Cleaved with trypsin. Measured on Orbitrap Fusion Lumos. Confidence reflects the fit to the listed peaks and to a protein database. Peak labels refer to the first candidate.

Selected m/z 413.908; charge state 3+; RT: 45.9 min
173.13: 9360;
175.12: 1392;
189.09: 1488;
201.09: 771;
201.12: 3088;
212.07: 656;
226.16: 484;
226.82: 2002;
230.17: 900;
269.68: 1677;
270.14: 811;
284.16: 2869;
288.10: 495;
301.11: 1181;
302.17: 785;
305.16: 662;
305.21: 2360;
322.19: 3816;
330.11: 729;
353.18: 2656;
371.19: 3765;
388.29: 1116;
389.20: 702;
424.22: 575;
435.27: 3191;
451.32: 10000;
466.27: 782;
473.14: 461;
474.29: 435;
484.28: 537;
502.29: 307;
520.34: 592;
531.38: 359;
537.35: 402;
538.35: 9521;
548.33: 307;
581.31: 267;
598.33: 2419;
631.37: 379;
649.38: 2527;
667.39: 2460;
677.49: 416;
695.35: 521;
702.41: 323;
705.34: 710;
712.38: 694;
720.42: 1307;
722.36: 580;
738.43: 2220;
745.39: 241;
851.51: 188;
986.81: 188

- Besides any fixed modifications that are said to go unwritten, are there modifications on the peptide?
  Yes, the peptide bears a TMTpro tag on K9.

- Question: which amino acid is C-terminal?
  Lysine, written K.

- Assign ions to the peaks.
  451.32 is y1+ +K[TMTpro], 226.16 is y1++, 538.35 is y2+ +S, 269.68 is y2++, 667.39 is y3+ +E, 738.43 is y4+ +A, 851.51 is y5+ +I, 201.12 is b2+ +SI, 389.20 is b4+ +ST, 502.29 is b5+ +I, 520.34 is y2-H2O+, 649.38 is y3-H2O+, 720.42 is y4-H2O+, 270.14 is b3-H2O+, 371.19 is b4-H2O+, 484.28 is b5-H2O+, 173.13 is a2+, 474.29 is a5+, 189.09 is int. ST, 201.09 is int. AE, 284.16 is int. IST-H2O, 302.17 is int. IST, 305.21 is intact tag

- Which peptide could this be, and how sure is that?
  SISTIAESK[TMTpro]
Probability: 99%

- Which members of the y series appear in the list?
  y1, y2, y3, y4 and y5.